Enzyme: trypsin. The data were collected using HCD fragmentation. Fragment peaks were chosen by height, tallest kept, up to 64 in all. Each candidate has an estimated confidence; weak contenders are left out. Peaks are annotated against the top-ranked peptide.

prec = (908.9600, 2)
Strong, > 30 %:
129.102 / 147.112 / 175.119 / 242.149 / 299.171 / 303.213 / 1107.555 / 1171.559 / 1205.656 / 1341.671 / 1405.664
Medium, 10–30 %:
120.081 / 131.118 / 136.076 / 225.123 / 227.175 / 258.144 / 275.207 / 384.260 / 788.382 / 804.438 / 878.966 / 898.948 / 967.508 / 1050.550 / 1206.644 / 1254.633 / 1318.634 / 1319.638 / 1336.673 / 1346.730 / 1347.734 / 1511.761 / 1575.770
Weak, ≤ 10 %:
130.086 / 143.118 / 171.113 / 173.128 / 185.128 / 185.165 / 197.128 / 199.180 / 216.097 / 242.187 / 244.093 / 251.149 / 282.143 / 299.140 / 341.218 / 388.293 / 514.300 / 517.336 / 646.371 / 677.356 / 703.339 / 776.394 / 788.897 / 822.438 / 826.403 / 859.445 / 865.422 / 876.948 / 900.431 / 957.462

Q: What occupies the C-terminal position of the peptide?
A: K = lysine.

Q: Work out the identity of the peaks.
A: Imm-F 120.081, y1-18 129.102, y1-17 130.086, Imm-Y 136.076, GI-28 internal 143.118, y1 147.112, GI internal 171.113, b2-17 225.123, b2 242.149, LK internal 242.187, GIS internal 258.144, y2 275.207, b3-17 282.143, b3 299.171, y3 388.293, y4 517.336, y5 646.371, y12^2 703.339, y14^2 788.382, y7 804.438, y8 967.508, y9-64 1050.550, y11-64 1254.633, y11 1318.634, y11 isotope 1319.638, y12-64 1341.671, y12 1405.664, y14-64 1511.761, y14 1575.770

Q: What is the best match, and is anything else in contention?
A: LQGISFGM(ox)YSAEELKK (99%)

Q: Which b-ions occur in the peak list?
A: b2 and b3.